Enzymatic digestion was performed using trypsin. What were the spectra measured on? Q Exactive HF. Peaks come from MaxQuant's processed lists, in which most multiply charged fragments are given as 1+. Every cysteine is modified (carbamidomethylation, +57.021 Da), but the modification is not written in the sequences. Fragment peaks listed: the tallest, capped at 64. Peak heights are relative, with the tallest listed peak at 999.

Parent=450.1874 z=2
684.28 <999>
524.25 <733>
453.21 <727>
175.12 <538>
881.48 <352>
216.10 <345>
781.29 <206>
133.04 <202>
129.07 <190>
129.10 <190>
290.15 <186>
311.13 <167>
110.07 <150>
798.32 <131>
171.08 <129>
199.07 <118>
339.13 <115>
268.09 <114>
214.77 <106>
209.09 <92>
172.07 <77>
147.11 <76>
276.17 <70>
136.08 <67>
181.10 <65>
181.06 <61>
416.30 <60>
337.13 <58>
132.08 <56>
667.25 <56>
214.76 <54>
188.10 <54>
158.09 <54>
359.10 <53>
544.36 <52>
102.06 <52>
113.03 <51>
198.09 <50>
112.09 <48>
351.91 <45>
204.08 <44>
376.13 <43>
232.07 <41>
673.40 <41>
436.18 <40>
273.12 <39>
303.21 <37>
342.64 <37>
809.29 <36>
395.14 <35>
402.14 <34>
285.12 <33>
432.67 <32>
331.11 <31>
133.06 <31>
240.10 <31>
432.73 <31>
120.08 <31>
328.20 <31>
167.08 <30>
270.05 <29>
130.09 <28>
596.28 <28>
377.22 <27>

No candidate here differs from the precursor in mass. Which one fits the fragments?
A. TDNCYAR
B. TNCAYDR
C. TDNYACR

It is B, TNCAYDR. Matches among the b and y ions: 2 for A, 9 for B and 2 for C.

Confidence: 99%
Peak labels: {"112.09": "R-NH3 immonium", "133.04": "C(cam) immonium", "136.08": "Y immonium", "158.09": "y1-NH3", "175.12": "y1", "188.10": "a2", "198.09": "b2-H2O", "199.07": "b2-NH3", "204.08": "int CA-CO", "216.10": "b2", "232.07": "int CA", "273.12": "y2-NH3", "290.15": "y2", "342.64": "y5 2+", "359.10": "b3-NH3", "376.13": "b3", "395.14": "int CAY", "436.18": "y3-NH3", "453.21": "y3", "524.25": "y4", "667.25": "y5-NH3", "684.28": "y5", "781.29": "y6-NH3", "798.32": "y6"}